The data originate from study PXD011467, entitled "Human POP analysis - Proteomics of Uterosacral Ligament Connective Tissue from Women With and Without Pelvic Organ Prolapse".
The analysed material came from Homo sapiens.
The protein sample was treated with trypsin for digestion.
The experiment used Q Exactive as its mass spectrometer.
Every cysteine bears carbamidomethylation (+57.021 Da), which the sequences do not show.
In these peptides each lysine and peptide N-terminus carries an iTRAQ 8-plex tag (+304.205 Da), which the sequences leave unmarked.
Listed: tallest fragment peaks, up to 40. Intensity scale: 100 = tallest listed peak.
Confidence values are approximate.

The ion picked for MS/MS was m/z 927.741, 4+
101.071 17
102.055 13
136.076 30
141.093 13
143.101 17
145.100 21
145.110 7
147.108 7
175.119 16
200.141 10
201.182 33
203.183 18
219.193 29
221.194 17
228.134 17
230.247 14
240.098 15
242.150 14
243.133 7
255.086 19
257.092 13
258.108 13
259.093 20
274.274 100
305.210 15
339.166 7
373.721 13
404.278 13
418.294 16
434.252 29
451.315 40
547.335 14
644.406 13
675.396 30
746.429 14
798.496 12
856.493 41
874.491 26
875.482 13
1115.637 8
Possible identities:
  ELQAQLQEQQVQVEMDMSKPDLTAALR	very likely, 90%
PTMs: only the fixed ones
Formula: C144[13C]14H267N43[15N]2O52S2
Calculated mass: 3706.9484 Da
Cleavages seen: 9 of 26
Taxon: Homo sapiens
Neutral mass: 3706.935 Da
Fragment ions: 101.07 is imm(Q); 102.06 is imm(E); 175.12 is y(1); 305.21 is whole tag; 434.25 is b(1); 547.34 is b(2); 644.41 is y(6); 675.40 is b(3); 746.43 is b(4); 856.49 is y(8); 874.49 is b(5); 1115.64 is b(7)